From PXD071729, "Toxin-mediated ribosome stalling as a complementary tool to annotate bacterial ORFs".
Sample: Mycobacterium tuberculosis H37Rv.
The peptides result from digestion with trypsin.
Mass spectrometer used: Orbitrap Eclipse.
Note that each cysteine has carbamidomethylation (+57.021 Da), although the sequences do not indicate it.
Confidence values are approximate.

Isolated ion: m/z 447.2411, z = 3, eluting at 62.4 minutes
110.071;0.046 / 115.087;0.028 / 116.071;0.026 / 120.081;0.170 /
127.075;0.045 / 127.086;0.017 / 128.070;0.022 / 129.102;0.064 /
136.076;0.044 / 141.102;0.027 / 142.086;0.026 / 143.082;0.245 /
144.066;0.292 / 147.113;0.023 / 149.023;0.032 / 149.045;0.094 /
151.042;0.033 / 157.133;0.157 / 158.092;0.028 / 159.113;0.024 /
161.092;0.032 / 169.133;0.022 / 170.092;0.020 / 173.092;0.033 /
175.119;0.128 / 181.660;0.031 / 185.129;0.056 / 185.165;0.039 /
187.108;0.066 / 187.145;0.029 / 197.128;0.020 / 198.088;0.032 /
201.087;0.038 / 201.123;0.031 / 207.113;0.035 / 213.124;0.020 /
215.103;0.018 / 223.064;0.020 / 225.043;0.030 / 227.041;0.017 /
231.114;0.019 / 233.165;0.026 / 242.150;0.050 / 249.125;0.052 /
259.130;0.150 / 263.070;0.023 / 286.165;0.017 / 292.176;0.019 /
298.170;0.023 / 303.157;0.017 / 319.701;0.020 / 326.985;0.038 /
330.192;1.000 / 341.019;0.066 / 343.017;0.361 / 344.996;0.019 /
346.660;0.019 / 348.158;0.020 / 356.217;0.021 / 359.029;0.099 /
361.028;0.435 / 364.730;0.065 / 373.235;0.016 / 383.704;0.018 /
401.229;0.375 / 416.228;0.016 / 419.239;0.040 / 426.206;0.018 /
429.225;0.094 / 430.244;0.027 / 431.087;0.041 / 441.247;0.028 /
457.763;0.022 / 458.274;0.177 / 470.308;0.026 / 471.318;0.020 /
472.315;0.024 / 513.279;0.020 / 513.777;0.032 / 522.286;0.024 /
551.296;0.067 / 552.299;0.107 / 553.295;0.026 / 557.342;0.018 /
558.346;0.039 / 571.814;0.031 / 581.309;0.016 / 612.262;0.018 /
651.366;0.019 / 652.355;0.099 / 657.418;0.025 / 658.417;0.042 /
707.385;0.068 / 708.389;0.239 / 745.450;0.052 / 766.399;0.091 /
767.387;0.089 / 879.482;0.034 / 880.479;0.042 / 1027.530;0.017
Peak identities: imm(H) (110.071); imm(F) (120.081); a2 (157.133); y1-NH3 (158.092); y1 (175.119); b2 (185.129); y5++ (298.170); y7++ (383.704); y4 (458.274); y9++ (513.777); y6 (652.355); y7 (766.399); y8 (879.482)
ID: IAEFLNGHPSVR
Confidence in the match: 0.99
Molecular formula: C60H94N18O17
Mass error: -2.2 ppm
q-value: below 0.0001
Measured neutral mass: 1338.701 Da